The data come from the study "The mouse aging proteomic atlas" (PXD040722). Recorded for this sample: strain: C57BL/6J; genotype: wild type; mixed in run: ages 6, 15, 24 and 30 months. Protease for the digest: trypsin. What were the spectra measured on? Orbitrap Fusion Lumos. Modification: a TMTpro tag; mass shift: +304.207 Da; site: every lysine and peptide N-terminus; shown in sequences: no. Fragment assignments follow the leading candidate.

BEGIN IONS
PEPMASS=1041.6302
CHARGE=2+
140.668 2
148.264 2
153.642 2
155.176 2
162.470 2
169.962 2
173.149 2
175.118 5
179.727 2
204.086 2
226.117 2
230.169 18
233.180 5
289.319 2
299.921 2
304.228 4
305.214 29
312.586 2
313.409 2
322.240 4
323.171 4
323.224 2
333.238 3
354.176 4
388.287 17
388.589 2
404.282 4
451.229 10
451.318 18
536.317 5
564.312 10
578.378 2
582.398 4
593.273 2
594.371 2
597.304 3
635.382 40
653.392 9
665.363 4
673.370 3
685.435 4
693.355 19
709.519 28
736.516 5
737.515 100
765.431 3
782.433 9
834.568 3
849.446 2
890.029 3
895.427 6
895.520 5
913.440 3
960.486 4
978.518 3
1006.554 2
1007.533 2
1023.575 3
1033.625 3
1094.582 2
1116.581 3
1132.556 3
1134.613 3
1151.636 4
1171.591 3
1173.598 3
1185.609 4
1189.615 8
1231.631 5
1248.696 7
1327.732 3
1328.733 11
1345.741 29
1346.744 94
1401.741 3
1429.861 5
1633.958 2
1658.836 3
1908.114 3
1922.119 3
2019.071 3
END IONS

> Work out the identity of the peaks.
y1 at 451.318 | y2 at 653.392 | y3 at 782.433 | y4 at 895.520 | y5 at 1023.575 | y6 at 1151.636 | y7 at 1248.696 | y8 at 1345.741 | y8²⁺ at 673.370 | b1 at 737.515 | b2 at 834.568 | b5²⁺ at 594.371 | b7 at 1429.861 | y2-H2O at 635.382 | y5-NH3 at 1006.554 | y6-NH3 at 1134.613 | y8-H2O at 1327.732 | a1 at 709.519 | internal-PPQ at 323.171 | internal-PQQ at 354.176 | internal-PPQQ at 451.229 | internal-PPQQL at 564.312 | internal-PPQQLE at 693.355 | intact tag at 305.214

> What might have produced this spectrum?
KPPQQLEW[Oxidation]K [90%]

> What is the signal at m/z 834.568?
m/z 834.568 is identified as b2, representing the first 2 residues (KP), charge 1+.